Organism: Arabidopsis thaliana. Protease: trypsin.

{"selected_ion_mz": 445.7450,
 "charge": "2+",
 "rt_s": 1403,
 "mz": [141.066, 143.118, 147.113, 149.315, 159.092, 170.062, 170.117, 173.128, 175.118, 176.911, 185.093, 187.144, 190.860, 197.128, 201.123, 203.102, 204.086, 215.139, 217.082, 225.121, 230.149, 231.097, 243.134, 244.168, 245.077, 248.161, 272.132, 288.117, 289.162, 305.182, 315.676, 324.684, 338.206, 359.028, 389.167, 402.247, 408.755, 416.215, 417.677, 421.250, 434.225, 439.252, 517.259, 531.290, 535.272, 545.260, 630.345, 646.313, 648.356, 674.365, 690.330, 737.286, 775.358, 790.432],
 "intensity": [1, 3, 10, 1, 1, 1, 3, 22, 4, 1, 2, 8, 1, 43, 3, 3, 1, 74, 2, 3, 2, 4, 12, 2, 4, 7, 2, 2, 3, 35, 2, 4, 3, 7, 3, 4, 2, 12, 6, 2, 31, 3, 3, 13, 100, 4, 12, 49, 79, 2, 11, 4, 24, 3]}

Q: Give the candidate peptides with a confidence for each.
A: EILTEGTK
Estimated probability: 99%

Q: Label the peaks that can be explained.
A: 147.113: y1 | 248.161: y2 | 305.182: y3 | 434.225: y4 | 535.272: y5 | 648.356: y6 | 324.684: y6++ | 243.134: b2 | 230.149: y2-H2O | 416.215: y4-H2O | 517.259: y5-H2O | 630.345: y6-H2O | 315.676: y6-H2O++ | 225.121: b2-H2O | 338.206: b3-H2O | 439.252: b4-H2O | 215.139: a2 | 203.102: int. TE-CO | 231.097: int. TE | 288.117: int. TEG | 389.167: int. TEGT

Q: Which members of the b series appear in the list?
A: b2.

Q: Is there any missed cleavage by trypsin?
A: It has none.